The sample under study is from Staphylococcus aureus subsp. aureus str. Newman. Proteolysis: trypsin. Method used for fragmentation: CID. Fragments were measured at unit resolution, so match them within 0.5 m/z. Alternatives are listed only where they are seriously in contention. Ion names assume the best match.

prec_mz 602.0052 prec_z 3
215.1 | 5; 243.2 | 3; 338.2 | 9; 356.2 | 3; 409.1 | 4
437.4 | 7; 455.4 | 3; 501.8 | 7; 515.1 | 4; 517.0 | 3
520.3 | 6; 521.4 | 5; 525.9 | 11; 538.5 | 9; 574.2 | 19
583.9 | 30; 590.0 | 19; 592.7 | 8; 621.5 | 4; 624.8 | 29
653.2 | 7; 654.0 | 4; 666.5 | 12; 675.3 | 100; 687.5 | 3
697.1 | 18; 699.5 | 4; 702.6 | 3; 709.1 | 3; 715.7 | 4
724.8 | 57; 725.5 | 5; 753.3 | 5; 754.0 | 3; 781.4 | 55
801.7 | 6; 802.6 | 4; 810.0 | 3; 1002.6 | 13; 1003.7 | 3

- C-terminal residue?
  R = arginine.

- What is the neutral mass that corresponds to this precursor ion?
  1802.994 Da, the result of (m/z minus 1.00728) times 3.

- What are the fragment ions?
  y13(2+) 675.3 | y14(2+) 724.8 | y15(2+) 781.4 | y12(2+) 624.8 | y11(2+) 574.2 | y13-H2O(2+) 666.5 | y10(2+) 525.9 | b5-H2O 538.5 | b3-H2O 338.2 | a2 215.1 | b3 356.2 | b2 243.2 | b4 455.4

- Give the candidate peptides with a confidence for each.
  EIIVTTPHPTAAFVAAR[Label:13C(6)15N(4)]
How sure: 0.99

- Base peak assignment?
  You are looking at y13(2+) at m/z 675.3, which corresponds to the last 13 residues (TTPHPTAAFVAAR), charge 2+.

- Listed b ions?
  b2, b3 and b4.

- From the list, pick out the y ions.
  y10, y11, y12, y13, y14 and y15.